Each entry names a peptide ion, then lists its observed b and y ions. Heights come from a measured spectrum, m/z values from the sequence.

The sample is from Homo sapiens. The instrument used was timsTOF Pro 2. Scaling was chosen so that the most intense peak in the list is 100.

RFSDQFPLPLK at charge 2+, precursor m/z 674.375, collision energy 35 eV
(260.197; 46) (y(2));
(304.177; 22) (b(2));
(357.250; 61) (y(3));
(470.334; 78) (y(4));
(506.236; 34) (b(4));
(567.386; 42) (y(5));
(634.294; 71) (b(5));
(781.363; 93) (b(6));
(842.513; 20) (y(7));
(991.500; 100) (b(8));
(1191.641; 11) (y(10));
(1201.636; 30) (b(10))

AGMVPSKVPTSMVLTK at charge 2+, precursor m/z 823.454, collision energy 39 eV
(248.160; 36) (y(2));
(260.106; 100) (b(3));
(359.175; 34) (b(4));
(361.245; 35) (y(3));
(456.228; 44) (b(5));
(460.313; 12) (y(4));
(543.260; 82) (b(6));
(591.353; 22) (y(5));
(671.354; 15) (b(7));
(678.385; 24) (y(6));
(770.423; 33) (b(8));
(779.433; 47) (y(7));
(876.486; 74) (y(8));
(975.554; 70) (y(9));
(1103.649; 64) (y(10));
(1186.596; 57) (b(12));
(1190.681; 59) (y(11));
(1285.664; 46) (b(13));
(1287.734; 15) (y(12));
(1386.802; 40) (y(13));
(1398.748; 22) (b(14));
(1517.843; 43) (y(14))

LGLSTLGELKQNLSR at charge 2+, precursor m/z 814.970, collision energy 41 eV
(262.151; 35) (y(2));
(371.229; 20) (b(4));
(375.235; 25) (y(3));
(472.277; 32) (b(5));
(489.278; 44) (y(4));
(585.361; 14) (b(6));
(617.337; 58) (y(5));
(642.382; 11) (b(7));
(745.432; 40) (y(6));
(771.425; 24) (b(8));
(858.516; 41) (y(7));
(884.509; 11) (b(9));
(987.558; 12) (y(8));
(1012.604; 11) (b(10));
(1044.580; 100) (y(9));
(1140.662; 25) (b(11));
(1157.664; 48) (y(10));
(1254.705; 11) (b(12));
(1258.711; 32) (y(11));
(1345.743; 59) (y(12));
(1367.789; 5) (b(13))

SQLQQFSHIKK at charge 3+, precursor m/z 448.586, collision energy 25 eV
(388.292; 50) (y(3));
(508.288; 45) (y(8)^2);
(564.830; 100) (y(9)^2);
(612.383; 15) (y(5));
(759.451; 32) (y(6));
(887.510; 52) (y(7))

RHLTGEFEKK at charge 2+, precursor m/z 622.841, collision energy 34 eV
(275.208; 22) (y(2));
(407.251; 75) (b(3));
(508.299; 100) (b(4));
(694.363; 84) (b(6));
(841.432; 16) (b(7));
(970.474; 65) (b(8));
(1088.573; 21) (y(9));
(1098.569; 32) (b(9))

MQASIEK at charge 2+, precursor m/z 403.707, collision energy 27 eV
(260.106; 15) (b(2));
(276.155; 100) (y(2));
(331.143; 14) (b(3));
(389.239; 48) (y(3));
(418.175; 24) (b(4));
(476.271; 96) (y(4));
(547.309; 79) (y(5));
(675.367; 37) (y(6))

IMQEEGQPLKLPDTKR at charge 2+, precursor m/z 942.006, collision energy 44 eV
(373.190; 17) (b(3));
(404.262; 100) (y(3));
(616.341; 52) (y(5));
(729.425; 41) (y(6));
(857.520; 60) (y(7));
(1067.657; 97) (y(9));
(1252.737; 90) (y(11))

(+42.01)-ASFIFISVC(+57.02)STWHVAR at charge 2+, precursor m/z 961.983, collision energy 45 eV
(246.156; 65) (y(2));
(345.224; 100) (y(3));
(769.410; 96) (y(6));
(856.442; 76) (y(7));
(1067.523; 94) (b(9));
(1154.555; 80) (b(10));
(1578.741; 43) (b(13))

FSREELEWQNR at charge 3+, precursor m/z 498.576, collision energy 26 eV
(289.162; 62) (y(2));
(603.283; 39) (b(9)^2);
(603.300; 30) (y(4));
(649.294; 100) (b(5));
(732.342; 78) (y(5));
(762.378; 27) (b(6));
(891.421; 24) (b(7));
(1103.512; 41) (y(8))

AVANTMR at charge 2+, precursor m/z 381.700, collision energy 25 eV
(306.159; 24) (y(2));
(407.207; 30) (y(3));
(521.250; 39) (y(4));
(592.287; 100) (y(5));
(691.356; 35) (y(6))

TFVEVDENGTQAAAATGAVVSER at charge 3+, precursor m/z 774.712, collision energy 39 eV
(304.162; 14) (y(2));
(391.194; 16) (y(3));
(477.234; 84) (b(4));
(576.303; 90) (b(5));
(589.330; 17) (y(5));
(717.389; 67) (y(7));
(818.437; 14) (y(8));
(820.372; 41) (b(7));
(889.474; 100) (y(9));
(934.415; 56) (b(8));
(960.511; 31) (y(10));
(991.437; 77) (b(9));
(1102.585; 41) (y(12));
(1220.543; 16) (b(11))